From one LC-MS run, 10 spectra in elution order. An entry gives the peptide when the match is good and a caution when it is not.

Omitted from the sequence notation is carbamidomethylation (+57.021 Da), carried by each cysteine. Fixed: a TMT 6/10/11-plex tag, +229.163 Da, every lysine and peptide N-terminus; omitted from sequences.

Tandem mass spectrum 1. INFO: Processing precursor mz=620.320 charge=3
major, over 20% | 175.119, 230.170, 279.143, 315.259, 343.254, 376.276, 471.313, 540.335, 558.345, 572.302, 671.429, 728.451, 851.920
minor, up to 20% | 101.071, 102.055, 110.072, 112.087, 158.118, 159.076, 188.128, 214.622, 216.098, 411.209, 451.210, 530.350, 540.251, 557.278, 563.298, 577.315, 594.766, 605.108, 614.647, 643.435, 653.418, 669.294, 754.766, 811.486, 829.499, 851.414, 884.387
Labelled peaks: 175.119: y1+ +R; 214.622: y3++ +N(-nh3)R; 557.278: y4+ +E; 279.143: y4++; 451.210: y7++ +NTE; 594.766: y10++ +GTE; 343.254: b1+ +L; 471.313: b2+ +Q; 558.345: b3+ +S; 671.429: b4+ +I; 728.451: b5+ +G; 829.499: b6+ +T; 411.209: y3-NH3+; 540.251: y4-NH3+; 669.294: y5-NH3+; 884.387: y7-NH3+; 540.335: b3-H2O+; 653.418: b4-H2O+; 811.486: b6-H2O+; 315.259: a1+; 530.350: a3+; 643.435: a4+; 614.647: precursor-NH3+++; 159.076: internal-GT; 216.098: internal-QS; 101.071: Imm-Q; 102.055: Imm-E; 112.087: Imm-R-NH3; 230.170: intact tag
Match: LQSIGTENTEEN(-nh3)RR
Reliability: moderate

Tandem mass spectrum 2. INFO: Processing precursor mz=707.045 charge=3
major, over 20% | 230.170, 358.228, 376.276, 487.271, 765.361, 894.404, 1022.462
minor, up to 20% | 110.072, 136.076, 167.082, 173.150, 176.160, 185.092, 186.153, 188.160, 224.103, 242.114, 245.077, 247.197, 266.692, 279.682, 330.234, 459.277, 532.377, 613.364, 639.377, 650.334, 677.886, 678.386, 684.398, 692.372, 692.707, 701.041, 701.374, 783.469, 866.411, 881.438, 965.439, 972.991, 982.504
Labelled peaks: 376.276: y1+ +K; 532.377: y2+ +R; 266.692: y2++; 613.364: y9++; 677.886: y10++ +E; 358.228: b1+ +Q; 487.271: b2+ +E; 650.334: b3+ +Y; 765.361: b4+ +D; 894.404: b5+ +E; 330.234: a1+; 459.277: a2+; 866.411: a5+; 701.041: precursor-H2O+++; 701.374: precursor-NH3+++; 245.077: internal-DE; 110.072: Imm-H; 136.076: Imm-Y; 230.170: intact tag; 678.386: y10++ iso1
Match: QEYDESGP(ox)SIVHRK
Reliability: weak
Other candidates: QEYDESGPSIVH(ox)RK - very weak

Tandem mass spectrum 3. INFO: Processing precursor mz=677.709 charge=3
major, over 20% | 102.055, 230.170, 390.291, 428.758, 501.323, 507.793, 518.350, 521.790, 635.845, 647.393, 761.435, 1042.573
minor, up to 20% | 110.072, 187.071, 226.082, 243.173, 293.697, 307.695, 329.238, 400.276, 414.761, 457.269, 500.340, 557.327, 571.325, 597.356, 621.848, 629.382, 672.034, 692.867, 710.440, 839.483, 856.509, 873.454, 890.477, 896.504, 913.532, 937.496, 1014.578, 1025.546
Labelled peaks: -
Match: no reliable match

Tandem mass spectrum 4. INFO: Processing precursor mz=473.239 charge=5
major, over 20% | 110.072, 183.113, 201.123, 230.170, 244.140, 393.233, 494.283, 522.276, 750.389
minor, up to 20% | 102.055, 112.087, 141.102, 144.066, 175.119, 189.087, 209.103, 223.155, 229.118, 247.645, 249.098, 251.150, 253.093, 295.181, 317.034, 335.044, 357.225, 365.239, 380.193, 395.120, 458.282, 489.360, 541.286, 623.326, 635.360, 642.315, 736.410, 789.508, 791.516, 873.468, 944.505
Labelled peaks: 175.119: y1+ +R; 244.140: y2+ +S(-h2o); 357.225: y3+ +I; 494.283: y4+ +H; 247.645: y4++; 623.326: y5+ +E; 736.410: y6+ +L; 873.468: y7+ +H; 944.505: y8+ +A; 541.286: y9++ +H; 642.315: y11++ +SD; 393.233: b1+ +Y; 522.276: b2+ +E; 635.360: b3+ +I; 750.389: b4+ +D; 365.239: a1+; 183.113: internal-IS(-h2o); 189.087: internal-TS; 201.123: internal-ID-CO; 209.103: internal-HA; 223.155: internal-HL-CO; 229.118: internal-ID; 251.150: internal-HL; 253.093: internal-DH; 380.193: internal-HLE; 102.055: Imm-E; 110.072: Imm-H; 112.087: Imm-R-NH3; 230.170: intact tag
Match: YEIDLDTSDHAHLEHIS(-h2o)R
Reliability: strong
Calculated mass: 2361.1552 Da
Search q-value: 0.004

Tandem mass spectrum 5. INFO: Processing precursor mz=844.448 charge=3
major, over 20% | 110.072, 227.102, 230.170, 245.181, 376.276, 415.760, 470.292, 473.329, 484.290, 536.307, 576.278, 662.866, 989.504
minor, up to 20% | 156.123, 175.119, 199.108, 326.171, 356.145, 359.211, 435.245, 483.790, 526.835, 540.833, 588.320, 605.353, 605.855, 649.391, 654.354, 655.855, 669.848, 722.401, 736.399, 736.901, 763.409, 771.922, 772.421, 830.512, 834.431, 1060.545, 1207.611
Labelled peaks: 175.119: y1+ +R; 763.409: y6+; 989.504: y8+ +PE; 1060.545: y9+ +A; 1207.611: y10+ +F; 359.211: b1+ +E; 830.512: b3+ +KN; 415.760: b3++; 484.290: b4++ +H; 540.833: b5++ +I; 605.353: b6++ +E; 662.866: b7++ +D; 736.399: b8++ +F; 771.922: b9++ +A; 576.278: y4-NH3+; 654.354: b7-NH3++; 199.108: internal-PE-CO; 227.102: internal-PE; 326.171: internal-PEV; 110.072: Imm-H; 230.170: intact tag; 605.855: b6++ iso1; 736.901: b8++ iso1; 772.421: b9++ iso1
Match: EKNHIEDFAPEVAW(diox)VTR
Reliability: strong
Calculated mass: 2530.3222 Da
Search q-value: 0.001

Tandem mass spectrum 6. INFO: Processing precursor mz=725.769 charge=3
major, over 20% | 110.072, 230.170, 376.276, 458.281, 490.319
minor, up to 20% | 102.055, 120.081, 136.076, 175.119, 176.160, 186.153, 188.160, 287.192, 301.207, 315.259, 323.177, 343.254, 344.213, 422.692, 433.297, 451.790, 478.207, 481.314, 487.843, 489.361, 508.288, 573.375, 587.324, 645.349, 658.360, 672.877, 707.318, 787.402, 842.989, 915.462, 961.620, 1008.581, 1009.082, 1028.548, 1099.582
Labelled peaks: 376.276: y1+ +K; 489.361: y2+ +L; 573.375: y6++; 343.254: b1+ +L; 458.281: b2+ +D; 587.324: b3+ +E; 1028.548: b7+; 315.259: a1+; 102.055: Imm-E; 230.170: intact tag
Match: LDEEIAQKNNALK picked at isotope +2
Reliability: very strong
Calculated mass: 2172.2723 Da
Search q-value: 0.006

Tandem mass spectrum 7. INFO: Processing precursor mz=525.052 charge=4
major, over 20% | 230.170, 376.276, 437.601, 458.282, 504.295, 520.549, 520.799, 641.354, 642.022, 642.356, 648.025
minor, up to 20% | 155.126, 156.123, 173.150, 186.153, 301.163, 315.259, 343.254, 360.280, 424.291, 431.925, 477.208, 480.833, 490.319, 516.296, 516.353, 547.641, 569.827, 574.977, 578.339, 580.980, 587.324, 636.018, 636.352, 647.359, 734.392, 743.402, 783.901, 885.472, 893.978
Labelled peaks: 376.276: y1+ +K; 490.319: y3+ +GG; 424.291: y4++ +K; 480.833: y5++ +L; 516.353: y6++ +A; 504.295: y10+++; 343.254: b1+ +L; 458.282: b2+ +D; 587.324: b3+ +E; 315.259: a1+; 520.549: precursor-H2O++++; 520.799: precursor-NH3++++; 230.170: intact tag
Match: LDEAEQLALKGGK, carrying a calcium ion in place of two protons (+37.947 Da) at an undetermined site
Reliability: weak
Other candidates: LDEAEQIALKGGK and a calcium ion in place of two protons (+37.947 Da), position not fixed by the fragments - weak

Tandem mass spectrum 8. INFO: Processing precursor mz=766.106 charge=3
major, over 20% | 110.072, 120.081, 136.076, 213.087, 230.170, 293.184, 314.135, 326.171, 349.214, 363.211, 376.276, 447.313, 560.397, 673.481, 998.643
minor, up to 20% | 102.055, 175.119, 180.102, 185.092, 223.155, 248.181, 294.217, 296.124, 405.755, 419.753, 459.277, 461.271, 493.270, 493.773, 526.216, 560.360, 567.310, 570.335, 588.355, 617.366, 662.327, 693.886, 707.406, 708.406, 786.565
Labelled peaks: -
Match: unassigned

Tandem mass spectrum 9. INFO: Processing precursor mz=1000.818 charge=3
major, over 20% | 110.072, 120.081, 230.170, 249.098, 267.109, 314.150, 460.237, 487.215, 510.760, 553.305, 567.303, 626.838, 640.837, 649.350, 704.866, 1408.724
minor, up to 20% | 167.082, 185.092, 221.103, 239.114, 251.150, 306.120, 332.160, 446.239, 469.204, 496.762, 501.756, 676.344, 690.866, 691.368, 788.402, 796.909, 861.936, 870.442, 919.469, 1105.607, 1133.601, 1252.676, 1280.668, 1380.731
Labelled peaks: 487.215: y4+; 919.469: b5+; 460.237: b5++; 510.760: b6++ +T; 1133.601: b7+ +L; 567.303: b7++; 1280.668: b8+ +F; 640.837: b8++; 1408.724: b9+ +Q; 704.866: b9++; 796.909: b11++ +PS; 870.442: b12++ +F; 469.204: y4-H2O+; 676.344: b3-NH3+; 501.756: b6-H2O++; 788.402: b11-NH3++; 861.936: b12-NH3++; 1105.607: a7+; 1252.676: a8+; 1380.731: a9+; 167.082: internal-PS-H2O; 185.092: internal-PS; 239.114: internal-HE-CO; 249.098: internal-HE-H2O; 251.150: internal-IH; 267.109: internal-HE; 314.150: internal-PSF-H2O; 332.160: internal-PSF; 110.072: Imm-H; 120.081: Imm-F; 230.170: intact tag
Match: FRCPETLFQPSFIGM(ox)ESAGIHETT
Reliability: strong
Calculated mass: 2999.4360 Da
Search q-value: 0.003

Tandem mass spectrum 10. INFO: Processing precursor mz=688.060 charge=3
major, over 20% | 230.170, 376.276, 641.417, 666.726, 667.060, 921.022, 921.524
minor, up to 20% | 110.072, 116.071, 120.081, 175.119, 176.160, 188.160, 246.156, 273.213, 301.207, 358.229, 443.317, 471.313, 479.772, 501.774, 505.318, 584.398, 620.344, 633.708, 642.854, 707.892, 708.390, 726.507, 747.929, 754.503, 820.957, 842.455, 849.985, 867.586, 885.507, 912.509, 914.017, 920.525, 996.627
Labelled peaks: -
Match: unassigned

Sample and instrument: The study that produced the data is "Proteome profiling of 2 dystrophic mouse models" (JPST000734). The sample material stems from Mus musculus. Proteome profiling of tibialis anterior muscle from wild-type C57BL/6 mice and two dystrophin-deficient Duchenne muscular dystrophy models (mdx and mdx52) at three ages, with three mice per group. Each age was analysed as one TMT10 set containing all three genotypes, then fractionated by peptide isoelectric focusing. The sample: strain: C57BL/6 background; material: tibialis anterior muscle; health: mixed: healthy and Duchenne muscular dystrophy models; multiplexed genotypes: wild type, mdx, mdx52 (3 mice each); fraction: IEF fraction 66. Peptides were produced with trypsin as the protease. Spectra from Q Exactive, fragmentation method HCD.